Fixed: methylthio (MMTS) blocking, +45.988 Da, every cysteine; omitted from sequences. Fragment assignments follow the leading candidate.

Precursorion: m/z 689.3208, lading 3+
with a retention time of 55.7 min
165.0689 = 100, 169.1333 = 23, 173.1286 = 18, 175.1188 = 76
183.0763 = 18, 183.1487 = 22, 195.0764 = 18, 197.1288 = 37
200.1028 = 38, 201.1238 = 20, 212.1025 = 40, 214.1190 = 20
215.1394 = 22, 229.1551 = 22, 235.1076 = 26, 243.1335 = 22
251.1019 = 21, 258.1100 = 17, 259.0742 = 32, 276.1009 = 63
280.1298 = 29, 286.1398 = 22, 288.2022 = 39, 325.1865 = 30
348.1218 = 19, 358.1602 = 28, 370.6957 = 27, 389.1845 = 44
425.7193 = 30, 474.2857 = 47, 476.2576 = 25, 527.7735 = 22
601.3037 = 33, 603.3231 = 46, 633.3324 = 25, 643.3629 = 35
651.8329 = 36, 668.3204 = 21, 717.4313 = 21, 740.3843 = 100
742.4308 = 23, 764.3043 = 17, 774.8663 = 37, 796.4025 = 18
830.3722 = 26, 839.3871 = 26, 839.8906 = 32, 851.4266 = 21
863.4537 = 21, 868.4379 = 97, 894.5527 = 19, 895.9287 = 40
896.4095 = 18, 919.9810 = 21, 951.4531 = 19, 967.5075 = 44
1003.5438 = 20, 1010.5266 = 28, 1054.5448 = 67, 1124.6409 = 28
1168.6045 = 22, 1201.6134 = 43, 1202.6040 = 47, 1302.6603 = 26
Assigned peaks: [(740.38, "y5"), (868.44, "y6"), (175.12, "y1"), (1054.54, "y8"), (276.10, "b2"), (474.29, "y3"), (603.32, "y4"), (967.51, "y7"), (389.18, "b3"), (1201.61, "y9"), (895.93, "y14 2+"), (212.10, "b2-CH4SO"), (288.20, "y2"), (774.87, "y12 2+"), (651.83, "y10 2+"), (601.30, "y9 2+"), (259.07, "b2-NH3"), (839.89, "y13 2+ isotope"), (325.19, "b3-CH4SO"), (425.72, "y6-H2O 2+"), (358.16, "int. LED"), (370.70, "y5 2+"), (839.39, "y13 2+"), (1302.66, "y10"), (830.37, "y13-H2O 2+"), (235.11, "int. FS"), (527.77, "y8 2+"), (243.13, "int. LE"), (215.14, "int. LE-CO"), (951.45, "y15-NH3 2+"), (348.12, "int. DMT"), (764.30, "b6")]
Proposed sequence: M(ox)QLEDMTFSVQHEWIR
Conf.: 99%
PTMs: oxidation on M1; Chemical formula: C90H136N24O28S2; Theoretical neutral mass: 2064.9397 Da; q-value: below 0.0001

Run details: The biological material was derived from Diaphorina citri. Digest: trypsin. MS/MS acquired on Q Exactive.